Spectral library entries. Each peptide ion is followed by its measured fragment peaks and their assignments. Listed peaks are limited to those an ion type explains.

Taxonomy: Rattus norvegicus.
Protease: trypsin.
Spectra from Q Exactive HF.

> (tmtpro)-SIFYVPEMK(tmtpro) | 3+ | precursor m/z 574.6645
> Mz 120.081 Int 185 F immonium
> Mz 136.076 Int 534 Y immonium
> Mz 199.108 Int 215 internal PE-CO
> Mz 227.103 Int 211 internal PE
> Mz 305.214 Int 60 whole tag
> Mz 358.143 Int 15 internal PEM
> Mz 364.252 Int 11 a1
> Mz 392.246 Int 128 b1
> Mz 451.320 Int 302 y1
> Mz 477.335 Int 48 a2
> Mz 487.320 Int 31 b2-H2O
> Mz 505.330 Int 303 b2
> Mz 582.360 Int 462 y2
> Mz 624.404 Int 112 a3
> Mz 652.399 Int 999 b3
> Mz 693.392 Int 51 y3-H2O
> Mz 711.403 Int 290 y3
> Mz 787.467 Int 235 a4
> Mz 790.444 Int 26 y4-H2O
> Mz 808.455 Int 696 y4
> Mz 815.462 Int 711 b4
> Mz 886.535 Int 48 a5
> Mz 914.530 Int 123 b5
Confidence: 99%

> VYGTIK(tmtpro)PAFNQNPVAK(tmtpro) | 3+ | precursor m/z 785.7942
> Mz 120.081 Int 32 F immonium
> Mz 136.076 Int 133 Y immonium
> Mz 141.102 Int 34 internal PA-CO
> Mz 169.097 Int 72 internal PA
> Mz 169.133 Int 108 internal PV-CO
> Mz 197.128 Int 44 internal PV
> Mz 235.144 Int 118 a2
> Mz 243.109 Int 57 internal NQ
> Mz 263.139 Int 59 b2
> Mz 304.129 Int 28 internal YGT-H2O
> Mz 305.214 Int 172 whole tag
> Mz 316.165 Int 54 internal PAF
> Mz 320.160 Int 31 b3
> Mz 322.138 Int 27 internal YGT
> Mz 403.197 Int 47 b4-H2O
> Mz 421.206 Int 32 b4
> Mz 430.208 Int 58 internal PAFN
> Mz 451.320 Int 292 y1
> Mz 522.357 Int 530 y2
> Mz 546.392 Int 55 internal IK(tmtpro)
> Mz 558.267 Int 68 internal PAFNQ
> Mz 601.400 Int 42 internal K(tmtpro)PA
> Mz 621.425 Int 150 y3
> Mz 647.441 Int 48 internal TIK(tmtpro)
> Mz 672.310 Int 60 internal PAFNQN
> Mz 700.468 Int 26 y4-H2O
> Mz 704.463 Int 237 internal GTIK(tmtpro)
> Mz 718.478 Int 999 y4
> Mz 748.468 Int 30 internal K(tmtpro)PAF
> Mz 832.519 Int 158 y5
> Mz 938.600 Int 50 a6
> Mz 943.553 Int 25 y6-NH3
> Mz 948.583 Int 37 b6-H2O
> Mz 966.594 Int 377 b6
> Mz 1074.626 Int 41 y7
> Mz 1134.683 Int 45 b8
> Mz 1372.757 Int 42 y10-NH3
> Mz 1389.781 Int 42 y10
> Mz 1395.801 Int 28 b10
> Mz 1822.081 Int 37 y11
Confidence: 99%

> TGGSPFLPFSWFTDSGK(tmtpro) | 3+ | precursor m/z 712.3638
> Mz 120.081 Int 999 F immonium
> Mz 159.076 Int 129 b2
> Mz 159.092 Int 480 W immonium
> Mz 216.098 Int 116 b3
> Mz 217.082 Int 86 internal TD
> Mz 217.134 Int 397 internal PF-CO
> Mz 245.128 Int 475 internal PF
> Mz 274.119 Int 134 internal SW
> Mz 285.119 Int 83 b4-H2O
> Mz 303.129 Int 94 b4
> Mz 305.214 Int 129 whole tag
> Mz 314.150 Int 151 internal SPF-H2O
> Mz 332.160 Int 328 internal SPF
> Mz 358.212 Int 167 internal PFL
> Mz 451.320 Int 637 y1
> Mz 508.341 Int 784 y2
> Mz 518.240 Int 99 internal PFSW
> Mz 529.240 Int 139 b6-H2O
> Mz 547.251 Int 101 b6
> Mz 595.374 Int 799 y3
> Mz 632.341 Int 83 a7
> Mz 642.325 Int 306 b7-H2O
> Mz 660.336 Int 174 b7
> Mz 692.385 Int 79 y4-H2O
> Mz 710.400 Int 641 y4
> Mz 793.437 Int 138 y5-H2O
> Mz 811.448 Int 691 y5
> Mz 940.505 Int 140 y6-H2O
> Mz 958.517 Int 323 y6
> Mz 1144.598 Int 74 y7
> Mz 1231.627 Int 83 y8
Confidence: 99%

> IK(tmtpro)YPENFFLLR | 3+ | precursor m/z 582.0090
> Mz 120.081 Int 68 F immonium
> Mz 136.076 Int 999 Y immonium
> Mz 175.119 Int 155 y1
> Mz 199.108 Int 151 internal PE-CO
> Mz 227.103 Int 145 internal PE
> Mz 261.123 Int 25 internal YP
> Mz 262.118 Int 25 internal NF
> Mz 271.176 Int 35 y2-NH3
> Mz 288.203 Int 38 y2
> Mz 305.214 Int 171 whole tag
> Mz 341.145 Int 101 internal PEN
> Mz 401.287 Int 67 y3
> Mz 409.187 Int 46 internal NFF
> Mz 488.214 Int 35 internal PENF
> Mz 509.279 Int 25 y8-H2O^2
> Mz 518.398 Int 24 a2
> Mz 529.366 Int 54 b2-NH3
> Mz 546.393 Int 502 b2
> Mz 548.356 Int 171 y4
> Mz 596.372 Int 92 internal K(tmtpro)Y
> Mz 635.282 Int 24 internal PENFF
> Mz 681.461 Int 77 a3
> Mz 695.424 Int 192 y5
> Mz 709.456 Int 139 b3
> Mz 792.439 Int 41 y6-NH3
> Mz 809.466 Int 604 y6
> Mz 920.498 Int 67 y7-H2O
> Mz 921.484 Int 71 y7-NH3
> Mz 938.509 Int 491 y7
> Mz 1018.536 Int 76 y8-NH3
> Mz 1035.562 Int 909 y8
> Mz 1198.625 Int 107 y9
> Mz 1630.928 Int 38 y10
Confidence: 99%